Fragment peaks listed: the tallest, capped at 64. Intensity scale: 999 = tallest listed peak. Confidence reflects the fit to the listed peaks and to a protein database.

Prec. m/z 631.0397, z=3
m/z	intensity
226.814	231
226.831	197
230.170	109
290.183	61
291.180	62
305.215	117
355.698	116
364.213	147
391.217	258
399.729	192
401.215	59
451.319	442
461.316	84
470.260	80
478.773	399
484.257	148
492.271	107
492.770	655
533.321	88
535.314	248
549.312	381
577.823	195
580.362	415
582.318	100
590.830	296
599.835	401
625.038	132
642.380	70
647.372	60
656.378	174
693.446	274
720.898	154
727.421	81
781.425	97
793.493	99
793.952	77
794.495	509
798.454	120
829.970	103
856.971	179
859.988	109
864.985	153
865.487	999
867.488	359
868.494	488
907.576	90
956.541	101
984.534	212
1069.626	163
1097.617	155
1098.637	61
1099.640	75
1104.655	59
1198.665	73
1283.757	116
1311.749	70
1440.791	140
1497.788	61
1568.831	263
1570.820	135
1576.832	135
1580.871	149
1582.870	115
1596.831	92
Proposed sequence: (tmtpro)-RHEAWITLEK(tmtpro)
Est. probability: 99%
Modifications: a TMTpro tag on the N-terminus and a TMTpro tag on K10 | Formula: C74[13C]14H141N19[15N]4O22 | Calculated monoisotopic mass: 1890.0973 Da | Mass error: +0.0 ppm | Matched intensity: 53% | Cleavages seen: 9 of 9 | Measured neutral mass: 1890.097 Da | Residues the ladder does not order: none
Ions assigned: 291.180 b(2)-NH3²⁺, 305.215 intact tag, 355.698 b(3)-NH3²⁺, 364.213 b(3)²⁺, 391.217 b(4)-NH3²⁺, 399.729 b(4)²⁺, 451.319 y(1), 461.316 b(1), 484.257 b(5)-NH3²⁺, 492.770 b(5)²⁺, 549.312 b(6)²⁺, 580.362 y(2), 590.830 b(7)-H2O²⁺, 599.835 b(7)²⁺, 625.038 p-H2O³⁺, 647.372 y(8)²⁺, 656.378 b(8)²⁺, 693.446 y(3), 720.898 b(9)²⁺, 727.421 b(3), 781.425 b(4)-NH3, 794.495 y(4), 798.454 b(4), 907.576 y(5), 956.541 a(5), 984.534 b(5), 1069.626 a(6), 1097.617 b(6), 1198.665 b(7), 1283.757 a(8), 1311.749 b(8), 1440.791 b(9)

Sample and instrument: The proteins were cleaved with trypsin. Note that the instrument was Orbitrap Fusion Lumos.